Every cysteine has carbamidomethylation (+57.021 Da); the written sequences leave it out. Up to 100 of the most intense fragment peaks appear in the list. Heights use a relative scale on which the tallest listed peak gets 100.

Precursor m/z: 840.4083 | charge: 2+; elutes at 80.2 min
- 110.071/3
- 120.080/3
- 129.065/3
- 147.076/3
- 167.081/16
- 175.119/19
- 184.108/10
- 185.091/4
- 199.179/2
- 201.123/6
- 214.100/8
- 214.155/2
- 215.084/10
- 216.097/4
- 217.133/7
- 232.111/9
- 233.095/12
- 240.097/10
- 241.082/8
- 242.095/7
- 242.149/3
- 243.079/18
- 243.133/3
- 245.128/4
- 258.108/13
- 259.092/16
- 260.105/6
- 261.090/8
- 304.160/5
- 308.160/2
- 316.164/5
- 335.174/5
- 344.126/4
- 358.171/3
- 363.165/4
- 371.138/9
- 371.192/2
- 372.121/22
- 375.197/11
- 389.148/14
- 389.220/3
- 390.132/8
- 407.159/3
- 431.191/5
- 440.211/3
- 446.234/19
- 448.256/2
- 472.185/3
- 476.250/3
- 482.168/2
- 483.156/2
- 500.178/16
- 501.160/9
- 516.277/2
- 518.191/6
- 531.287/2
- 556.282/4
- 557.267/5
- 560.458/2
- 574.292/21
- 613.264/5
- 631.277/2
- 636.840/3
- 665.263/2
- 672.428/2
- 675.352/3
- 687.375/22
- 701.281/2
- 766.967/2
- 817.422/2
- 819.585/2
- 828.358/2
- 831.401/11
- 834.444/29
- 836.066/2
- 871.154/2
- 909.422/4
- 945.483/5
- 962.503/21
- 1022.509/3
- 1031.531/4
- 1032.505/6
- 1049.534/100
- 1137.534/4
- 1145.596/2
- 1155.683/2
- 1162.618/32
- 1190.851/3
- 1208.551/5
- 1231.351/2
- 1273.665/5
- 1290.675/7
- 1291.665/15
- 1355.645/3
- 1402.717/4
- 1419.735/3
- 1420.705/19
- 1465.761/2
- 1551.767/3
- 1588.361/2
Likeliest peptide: QMEQ[+0.9840]ISQFLQAAER (probable, 95%)
Molecular formula: C71H114N20O25S
Calculated monoisotopic mass: 1678.7985 Da
Protein: Transgelin-2 (TAGLN2, P37802)
Residues: 89-102
Organism: Homo sapiens
Neutral mass: 1678.802 Da
Explained peaks: y1 (175.119); y2 (304.160); y3 (375.197); y4 (446.234); y5 (574.292); y6 (687.375); y7 (834.444); y8 (962.503); y9 (1049.534); y10 (1162.618); y11 (1291.665); y12 (1420.705); b2 (260.105); b3 (389.148); b4 (518.191); b5 (631.277); y3-NH3 (358.171); y5-H2O (556.282); y5-NH3 (557.267); y7-NH3 (817.422); y8-NH3 (945.483); y9-H2O (1031.531); y9-NH3 (1032.505); y10-NH3 (1145.596); b2-H2O (242.095); b2-NH3 (243.079); b3-H2O (371.138); b3-NH3 (372.121); b4-H2O (500.178); b4-NH3 (501.160); b5-H2O (613.264); b6-NH3 (701.281); b7-H2O (828.358); a2 (232.111); parent-H2O++ (831.401); IS internal (201.123); LQ-CO internal (214.155); SQ internal (216.097); ME-CO internal (233.095); EQ[+0.9840]-H2O internal (241.082); LQ internal (242.149); Q[+0.9840]I internal (243.133); EQ[+0.9840] internal (259.092); ME internal (261.090); SQF internal (363.165); QFL internal (389.220); MEQ[+0.9840] internal (390.132); ISQF internal (476.250); immonium F (120.080)

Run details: The sample analysed here came from Homo sapiens. Conditions of this sample: clinical group: histologically normal; time: adult; material: platelets; extract: SDS-PAGE gel protein fractionation; method: gel fractionation, LTQ Orbitrap Elite; fraction: 19. Proteins were cut into peptides with trypsin. Peptides were fragmented with HCD.